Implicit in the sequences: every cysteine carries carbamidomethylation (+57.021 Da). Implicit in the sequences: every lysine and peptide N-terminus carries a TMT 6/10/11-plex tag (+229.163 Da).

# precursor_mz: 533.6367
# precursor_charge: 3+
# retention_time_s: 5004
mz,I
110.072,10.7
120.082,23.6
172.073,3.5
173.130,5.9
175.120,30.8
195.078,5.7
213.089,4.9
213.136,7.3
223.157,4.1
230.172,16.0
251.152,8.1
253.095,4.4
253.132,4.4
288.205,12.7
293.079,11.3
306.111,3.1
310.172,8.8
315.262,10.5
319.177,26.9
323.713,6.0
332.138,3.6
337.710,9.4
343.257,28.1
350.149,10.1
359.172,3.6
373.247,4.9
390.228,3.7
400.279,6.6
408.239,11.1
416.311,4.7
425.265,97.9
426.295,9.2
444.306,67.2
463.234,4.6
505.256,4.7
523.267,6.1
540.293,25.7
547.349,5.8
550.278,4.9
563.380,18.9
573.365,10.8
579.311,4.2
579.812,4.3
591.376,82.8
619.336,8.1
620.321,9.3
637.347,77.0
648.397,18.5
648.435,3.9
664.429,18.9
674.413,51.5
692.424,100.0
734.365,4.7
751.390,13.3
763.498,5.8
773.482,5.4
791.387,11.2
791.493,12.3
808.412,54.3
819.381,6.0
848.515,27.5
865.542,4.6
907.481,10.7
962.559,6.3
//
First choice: LTFTVGNPDHLR
Confidence: 99%
Close rivals: none found
Formula: C69[13C]4H116N19[15N]O20 | Calculated mass: 1597.8779 Da | Explained intensity: 89% | Bonds covered: 11 of 11 | Protein's organism: Desulfitobacterium hafniense | Order taken from the database: none
Annotation:
imm. H: 110.072
imm. F: 120.082
internal-GN: 172.073
y1: 175.120
internal-PD: 213.089
y3^2: 213.136
internal-HL-CO: 223.157
cleaved tag: 230.172
internal-HL: 251.152
internal-DH: 253.095
y2: 288.205
y5-H2O^2: 310.172
a1: 315.262
y5^2: 319.177
b1: 343.257
internal-PDH: 350.149
y3-NH3: 408.239
a2: 416.311
y3: 425.265
b2-H2O: 426.295
b2: 444.306
internal-PDHL: 463.234
y4-NH3: 523.267
y4: 540.293
a3: 563.380
b3-H2O: 573.365
b3: 591.376
y5-H2O: 619.336
y5-NH3: 620.321
y5: 637.347
a4: 664.429
b4-H2O: 674.413
b4: 692.424
y6-NH3: 734.365
y6: 751.390
a5: 763.498
b5-H2O: 773.482
y7-NH3: 791.387
b5: 791.493
y7: 808.412
b6: 848.515
y8: 907.481
b7: 962.559

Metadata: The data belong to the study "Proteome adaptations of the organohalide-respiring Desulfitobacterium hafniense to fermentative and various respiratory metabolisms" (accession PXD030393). The biological source of the sample is Desulfitobacterium hafniense DCB-2. The sample: strain: DCB-2; material: cells; extract: OFF-Gel peptide fraction; fraction: 09. Digestion was done with trypsin. MS/MS on Orbitrap Fusion Lumos, fragmentation by HCD.